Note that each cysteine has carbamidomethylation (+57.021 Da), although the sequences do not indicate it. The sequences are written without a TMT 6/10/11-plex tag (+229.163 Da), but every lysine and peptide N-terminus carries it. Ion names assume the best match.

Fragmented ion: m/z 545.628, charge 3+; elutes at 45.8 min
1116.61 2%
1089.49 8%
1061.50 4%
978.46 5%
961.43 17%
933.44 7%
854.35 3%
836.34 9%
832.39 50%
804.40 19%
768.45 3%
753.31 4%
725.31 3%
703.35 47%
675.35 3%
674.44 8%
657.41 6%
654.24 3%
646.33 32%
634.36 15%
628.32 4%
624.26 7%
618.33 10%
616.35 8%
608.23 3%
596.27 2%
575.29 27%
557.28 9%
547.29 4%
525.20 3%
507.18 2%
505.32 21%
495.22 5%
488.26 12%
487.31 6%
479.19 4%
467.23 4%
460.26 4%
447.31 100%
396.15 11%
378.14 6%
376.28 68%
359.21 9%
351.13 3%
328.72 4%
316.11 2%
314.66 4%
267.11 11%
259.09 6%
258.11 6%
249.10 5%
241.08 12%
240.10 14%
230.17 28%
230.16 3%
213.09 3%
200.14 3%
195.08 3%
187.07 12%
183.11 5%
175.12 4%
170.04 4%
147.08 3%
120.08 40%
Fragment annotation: y1 at 376.28, y2 at 447.31, y4 at 674.44, b1 at 359.21, b2 at 488.26, b3 at 575.29, b4 at 646.33, b5 at 703.35, b6 at 832.39, b7 at 961.43, b8 at 1089.49, y4-NH3 at 657.41, b3-H2O at 557.28, b4-H2O at 628.32, a2 at 460.26, a3 at 547.29, a4 at 618.33, a5 at 675.35, a6 at 804.40, a7 at 933.44, a8 at 1061.50, int(GE) at 187.07, int(EQ-H2O) at 240.10, int(EE-H2O) at 241.08, int(EQ) at 258.11, int(EE) at 259.09, int(GEE) at 316.11, tag ion at 230.17
Possible identities:
1. EESAGEEQVAK - 0.99
PTMs: only the fixed ones
Elemental formula: C63[13C]8H117N15[15N]2O26
Theoretical neutral mass: 1633.8565 Da
Matched intensity: 70%
Bonds covered: 10 of 10
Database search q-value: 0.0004
Protein match: Neurofilament light polypeptide (Nefl, P08551)
Protein positions: 530-540
Taxon: Mus musculus

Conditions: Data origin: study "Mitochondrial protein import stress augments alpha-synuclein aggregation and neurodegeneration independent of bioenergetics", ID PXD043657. The sample comes from Mus musculus. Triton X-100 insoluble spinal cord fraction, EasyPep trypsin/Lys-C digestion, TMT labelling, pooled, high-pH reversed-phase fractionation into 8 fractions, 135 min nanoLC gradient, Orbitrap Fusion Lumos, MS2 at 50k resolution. Sample conditions: material: spinal cord, Triton X-100 insoluble fraction; extract: 0.5% Triton X-100 insoluble fraction. Cleaved with trypsin. Spectra from Orbitrap Fusion Lumos.